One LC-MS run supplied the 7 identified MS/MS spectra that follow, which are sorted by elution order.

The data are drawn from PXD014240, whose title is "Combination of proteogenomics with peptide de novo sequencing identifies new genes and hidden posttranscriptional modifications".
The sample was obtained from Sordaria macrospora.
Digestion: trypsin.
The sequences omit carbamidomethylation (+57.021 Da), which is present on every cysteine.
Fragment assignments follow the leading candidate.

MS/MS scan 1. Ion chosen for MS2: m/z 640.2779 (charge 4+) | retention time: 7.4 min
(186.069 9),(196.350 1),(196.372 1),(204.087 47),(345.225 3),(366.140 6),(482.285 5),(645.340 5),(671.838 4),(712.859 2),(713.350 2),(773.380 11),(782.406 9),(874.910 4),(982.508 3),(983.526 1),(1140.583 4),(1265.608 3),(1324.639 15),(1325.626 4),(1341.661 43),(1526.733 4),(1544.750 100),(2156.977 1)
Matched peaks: HexNAc oxonium at 204.087; y3 at 345.225; HexHexNAc oxonium at 366.140; y4 at 482.285; y5 at 645.340; y6 at 782.406; y8 at 982.508; y10 at 1140.583; Y0 at 1341.661; Y1 at 1544.750
Candidates:
1. SN[Glycan:HexNAc2Hex5]GTSIHYHGLR	high

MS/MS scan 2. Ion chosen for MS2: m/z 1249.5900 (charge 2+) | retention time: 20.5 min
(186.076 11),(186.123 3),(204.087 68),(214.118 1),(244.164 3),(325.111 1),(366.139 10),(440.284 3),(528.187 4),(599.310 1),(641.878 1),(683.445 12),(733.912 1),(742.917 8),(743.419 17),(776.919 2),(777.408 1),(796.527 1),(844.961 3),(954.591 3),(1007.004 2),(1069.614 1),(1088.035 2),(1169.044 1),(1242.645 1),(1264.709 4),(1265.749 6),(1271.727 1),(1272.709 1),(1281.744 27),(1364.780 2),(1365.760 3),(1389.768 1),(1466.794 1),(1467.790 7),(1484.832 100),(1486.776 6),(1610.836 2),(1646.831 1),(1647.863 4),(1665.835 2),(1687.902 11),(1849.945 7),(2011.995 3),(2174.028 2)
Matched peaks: HexNAc-H2O oxonium at 186.076; a2 at 186.123; HexNAc oxonium at 204.087; b2 at 214.118; y2 at 244.164; HexHexNAc oxonium at 366.139; y8-H2O++ at 440.284; Hex2HexNAc oxonium at 528.187; b6 at 599.310; y6 at 683.445; Y1++ at 742.917; y7 at 796.527; y9 at 954.591; Y0 at 1281.744; Y1 at 1484.832; Y2 at 1687.902; Y3 at 1849.945; Y4 at 2011.995; Y5 at 2174.028
Candidates:
1. NVN[Glycan:HexNAc2Hex5]GTLPLTKPK	high

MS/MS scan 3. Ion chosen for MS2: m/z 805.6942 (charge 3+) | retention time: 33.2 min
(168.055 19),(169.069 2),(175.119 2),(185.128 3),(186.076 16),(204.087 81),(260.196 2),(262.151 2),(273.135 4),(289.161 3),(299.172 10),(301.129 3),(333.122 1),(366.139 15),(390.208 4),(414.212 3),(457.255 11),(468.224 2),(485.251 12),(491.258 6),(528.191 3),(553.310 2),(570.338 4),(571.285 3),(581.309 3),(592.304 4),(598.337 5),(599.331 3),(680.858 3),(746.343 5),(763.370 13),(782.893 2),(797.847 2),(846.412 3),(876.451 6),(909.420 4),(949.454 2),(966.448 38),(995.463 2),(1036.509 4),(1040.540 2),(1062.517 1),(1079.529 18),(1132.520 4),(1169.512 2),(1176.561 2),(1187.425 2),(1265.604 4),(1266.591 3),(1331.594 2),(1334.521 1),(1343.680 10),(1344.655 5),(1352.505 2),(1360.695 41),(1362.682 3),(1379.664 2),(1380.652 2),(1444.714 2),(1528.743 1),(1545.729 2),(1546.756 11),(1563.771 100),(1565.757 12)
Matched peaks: y1 at 175.119; b2 at 185.128; HexNAc-H2O oxonium at 186.076; HexNAc oxonium at 204.087; int. NW-CO at 273.135; y2 at 289.161; b3 at 299.172; int. NW at 301.129; HexHexNAc oxonium at 366.139; y3 at 390.208; int. NWI at 414.212; a4 at 457.255; b4-NH3 at 468.224; b4 at 485.251; y4 at 491.258; Hex2HexNAc oxonium at 528.191; a5 at 570.338; b5-NH3 at 581.309; y5 at 592.304; b5 at 598.337; Y0++ at 680.858; y7-NH3 at 746.343; y7 at 763.370; y8 at 876.451; y9 at 1062.517; y10 at 1176.561; Y0 at 1360.695; Y1 at 1563.771
Candidates:
1. LANWIGN[Glycan:HexNAc2Hex4]TTTNR	high

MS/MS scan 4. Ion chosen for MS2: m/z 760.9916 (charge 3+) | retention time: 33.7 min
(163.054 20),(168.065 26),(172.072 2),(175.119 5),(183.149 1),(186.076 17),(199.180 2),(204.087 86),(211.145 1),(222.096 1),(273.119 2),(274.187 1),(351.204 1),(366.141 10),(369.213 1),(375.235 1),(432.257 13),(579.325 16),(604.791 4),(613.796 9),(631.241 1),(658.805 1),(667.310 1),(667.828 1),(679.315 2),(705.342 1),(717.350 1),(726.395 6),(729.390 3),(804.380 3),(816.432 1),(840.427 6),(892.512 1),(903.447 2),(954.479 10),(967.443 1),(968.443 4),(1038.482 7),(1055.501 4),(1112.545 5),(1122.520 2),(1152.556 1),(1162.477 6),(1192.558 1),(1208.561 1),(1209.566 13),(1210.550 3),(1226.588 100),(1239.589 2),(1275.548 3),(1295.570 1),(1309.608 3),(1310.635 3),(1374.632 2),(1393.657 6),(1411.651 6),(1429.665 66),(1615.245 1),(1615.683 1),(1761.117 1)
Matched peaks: HexNAc-2H2O oxonium at 168.065; b2 at 172.072; y1 at 175.119; HexNAc-H2O oxonium at 186.076; HexNAc oxonium at 204.087; b3 at 273.119; y2 at 274.187; HexHexNAc oxonium at 366.141; y3 at 375.235; y4 at 432.257; y5 at 579.325; Y0++ at 613.796; b6-NH3 at 631.241; y6 at 726.395; y8 at 954.479; y10 at 1112.545; Y0 at 1226.588; Y1 at 1429.665
Candidates:
1. N[Glycan:HexNAc2Hex4]GTNNFFGTVR	high

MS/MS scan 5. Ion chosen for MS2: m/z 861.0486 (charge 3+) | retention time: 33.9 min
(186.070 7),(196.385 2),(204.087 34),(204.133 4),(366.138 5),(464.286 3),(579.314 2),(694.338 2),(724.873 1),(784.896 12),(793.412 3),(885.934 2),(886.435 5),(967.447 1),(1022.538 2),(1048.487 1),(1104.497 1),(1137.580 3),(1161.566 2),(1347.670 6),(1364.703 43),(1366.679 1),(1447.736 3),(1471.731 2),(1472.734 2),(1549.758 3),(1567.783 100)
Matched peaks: HexNAc oxonium at 204.087; y2 at 204.133; HexHexNAc oxonium at 366.138; y4 at 464.286; y5 at 579.314; y6 at 694.338; y7 at 793.412; Y2++ at 885.934; y9 at 1022.538; b9 at 1048.487; y10 at 1137.580; b10 at 1161.566; Y0 at 1364.703; Y1 at 1567.783
Candidates:
1. LN[Glycan:HexNAc2Hex5]DTKVDDFLGK	high

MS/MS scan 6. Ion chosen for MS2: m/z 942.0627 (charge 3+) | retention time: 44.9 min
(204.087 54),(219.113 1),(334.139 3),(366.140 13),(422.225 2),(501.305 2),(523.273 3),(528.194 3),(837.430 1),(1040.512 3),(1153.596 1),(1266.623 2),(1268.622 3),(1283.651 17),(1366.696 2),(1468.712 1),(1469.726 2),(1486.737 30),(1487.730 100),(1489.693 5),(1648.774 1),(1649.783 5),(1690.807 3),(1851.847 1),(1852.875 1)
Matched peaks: HexNAc oxonium at 204.087; b2 at 219.113; b3 at 334.139; HexHexNAc oxonium at 366.140; y4 at 422.225; y5 at 523.273; Hex2HexNAc oxonium at 528.194; y8 at 837.430; Y0 at 1283.651; Y1 at 1486.737; Y3 at 1851.847
Candidates:
1. AFDISN[Glycan:HexNAc2Hex7]LTSSTK	high

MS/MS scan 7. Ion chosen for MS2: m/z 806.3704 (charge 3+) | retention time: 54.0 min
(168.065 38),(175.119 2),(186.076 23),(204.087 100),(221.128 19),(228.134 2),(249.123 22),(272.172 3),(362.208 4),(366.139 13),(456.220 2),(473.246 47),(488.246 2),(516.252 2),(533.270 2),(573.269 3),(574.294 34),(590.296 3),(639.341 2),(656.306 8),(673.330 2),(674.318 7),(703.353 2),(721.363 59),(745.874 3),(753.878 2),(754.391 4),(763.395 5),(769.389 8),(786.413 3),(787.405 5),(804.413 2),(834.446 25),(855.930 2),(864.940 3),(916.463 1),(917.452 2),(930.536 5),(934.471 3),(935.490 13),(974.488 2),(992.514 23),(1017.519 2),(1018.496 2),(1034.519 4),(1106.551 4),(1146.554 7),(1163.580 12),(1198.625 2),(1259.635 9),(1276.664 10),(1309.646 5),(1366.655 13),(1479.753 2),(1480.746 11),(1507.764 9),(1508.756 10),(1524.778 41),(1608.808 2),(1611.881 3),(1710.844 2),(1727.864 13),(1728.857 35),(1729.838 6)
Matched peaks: HexNAc-2H2O oxonium at 168.065; y1 at 175.119; HexNAc-H2O oxonium at 186.076; HexNAc oxonium at 204.087; a2 at 221.128; b2 at 249.123; b3 at 362.208; HexHexNAc oxonium at 366.139; y4-NH3 at 456.220; y4 at 473.246; y9-NH3++ at 488.246; b5 at 533.270; b6-NH3 at 573.269; y5 at 574.294; b6 at 590.296; b7-H2O at 673.330; b7-NH3 at 674.318; y6-H2O at 703.353; y6 at 721.363; b8-H2O at 786.413; b8-NH3 at 787.405; y7 at 834.446; b9-NH3 at 934.471; y8 at 935.490; y9 at 992.514; y10 at 1106.551; y11-NH3 at 1146.554; y11 at 1163.580; y12-NH3 at 1259.635; y12 at 1276.664; Y0 at 1524.778; Y1 at 1727.864
Candidates:
1. TFLGN[Glycan:HexNAc2Hex3]GTIFTPNSR	high